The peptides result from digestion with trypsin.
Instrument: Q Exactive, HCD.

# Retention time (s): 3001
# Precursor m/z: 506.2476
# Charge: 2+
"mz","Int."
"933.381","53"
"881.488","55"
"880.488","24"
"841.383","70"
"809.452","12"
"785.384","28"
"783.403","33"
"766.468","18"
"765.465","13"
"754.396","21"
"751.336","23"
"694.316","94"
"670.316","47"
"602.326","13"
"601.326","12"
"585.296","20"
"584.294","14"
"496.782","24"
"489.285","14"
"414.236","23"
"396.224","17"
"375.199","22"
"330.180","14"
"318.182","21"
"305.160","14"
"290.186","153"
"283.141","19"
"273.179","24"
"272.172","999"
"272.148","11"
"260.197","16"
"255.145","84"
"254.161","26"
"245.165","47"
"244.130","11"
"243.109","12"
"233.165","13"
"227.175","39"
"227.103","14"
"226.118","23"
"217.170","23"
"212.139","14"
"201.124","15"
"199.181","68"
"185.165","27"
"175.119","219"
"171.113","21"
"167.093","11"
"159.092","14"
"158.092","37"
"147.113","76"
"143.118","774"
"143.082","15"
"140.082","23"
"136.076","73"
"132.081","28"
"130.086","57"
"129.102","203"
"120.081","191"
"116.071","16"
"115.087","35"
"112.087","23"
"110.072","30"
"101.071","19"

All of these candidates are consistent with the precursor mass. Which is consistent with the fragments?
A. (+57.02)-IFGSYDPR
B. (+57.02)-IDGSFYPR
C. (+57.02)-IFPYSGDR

Best fit: A

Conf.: 0.90
Fragment ions: 112.09 -> imm(R-NH3), 120.08 -> imm(F), 136.08 -> imm(Y), 143.12 -> a1, 158.09 -> y1-NH3, 171.11 -> b1, 175.12 -> y1, 254.16 -> y2-H2O, 255.15 -> y2-NH3, 272.17 -> y2, 290.19 -> a2, 318.18 -> b2, 375.20 -> b3, 694.32 -> y6, 841.38 -> y7